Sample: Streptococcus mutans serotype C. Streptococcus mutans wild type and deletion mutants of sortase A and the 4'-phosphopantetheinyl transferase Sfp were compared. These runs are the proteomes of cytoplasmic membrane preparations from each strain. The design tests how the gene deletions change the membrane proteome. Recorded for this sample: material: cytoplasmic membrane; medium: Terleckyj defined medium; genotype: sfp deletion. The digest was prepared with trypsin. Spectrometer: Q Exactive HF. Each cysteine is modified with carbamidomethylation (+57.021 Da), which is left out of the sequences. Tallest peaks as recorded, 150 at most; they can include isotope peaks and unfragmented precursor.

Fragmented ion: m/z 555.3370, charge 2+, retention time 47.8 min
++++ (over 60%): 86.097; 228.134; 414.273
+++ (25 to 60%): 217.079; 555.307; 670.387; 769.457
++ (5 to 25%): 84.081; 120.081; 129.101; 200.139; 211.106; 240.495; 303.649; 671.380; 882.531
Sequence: INIVGQAPGIK
Confidence: fairly confident, 90%
Next best: nothing close
Modifications: none | Molecular formula: C50H88N14O14 | Error: -0.9 ppm | Share of listed intensity explained: 77% | Protein match: Uracil-DNA glycosylase family protein (IGS65_002125, A0AAX1K3S6) | Location: 37-47 | Organism: Streptococcus mutans | Measured neutral mass: 1108.659 Da
Interpreted peaks: 414.273 y4, 670.387 y7 +GQA, 769.457 y8 +V, 882.531 y9 +I, 228.134 b2 +IN, 129.101 y1-H2O, 211.106 b2-NH3, 200.139 a2, 84.081 K-NH3 immonium, 86.097 L/I immonium